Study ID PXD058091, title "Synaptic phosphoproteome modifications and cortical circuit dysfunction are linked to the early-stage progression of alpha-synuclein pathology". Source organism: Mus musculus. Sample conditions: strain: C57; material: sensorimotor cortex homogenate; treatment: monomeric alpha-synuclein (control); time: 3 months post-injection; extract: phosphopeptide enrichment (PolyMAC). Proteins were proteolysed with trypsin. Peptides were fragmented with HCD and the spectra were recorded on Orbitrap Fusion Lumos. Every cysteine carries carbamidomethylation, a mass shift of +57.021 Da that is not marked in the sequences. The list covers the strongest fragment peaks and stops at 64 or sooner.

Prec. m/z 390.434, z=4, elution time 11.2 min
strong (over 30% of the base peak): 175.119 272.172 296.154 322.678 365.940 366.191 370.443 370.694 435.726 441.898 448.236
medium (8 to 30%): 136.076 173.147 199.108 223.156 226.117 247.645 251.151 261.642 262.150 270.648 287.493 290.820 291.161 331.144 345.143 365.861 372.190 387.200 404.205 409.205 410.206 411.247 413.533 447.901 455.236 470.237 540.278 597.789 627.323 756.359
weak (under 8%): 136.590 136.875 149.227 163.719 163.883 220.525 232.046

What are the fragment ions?
136.590 y2 2+, 175.119 y1, 223.156 a2, 251.151 b2, 261.642 b4 2+, 270.648 y4-NH3 2+, 272.172 y2, 290.820 y7 3+, 296.154 b5-H3PO4 2+, 322.678 y5 2+, 345.143 b5 2+, 365.940 precursor-H3PO4 4+, 366.191 precursor-H3PO4 4+ isotope, 387.200 y6 2+, 409.205 b7-H3PO4 2+, 411.247 y3-NH3, 435.726 y7 2+, 470.237 y8-H3PO4 2+, 627.323 y5-NH3, 756.359 y6-NH3

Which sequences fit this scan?
HLDRS[Phospho]PESERPR [confident]

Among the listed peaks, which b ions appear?
b2, b4 and b5.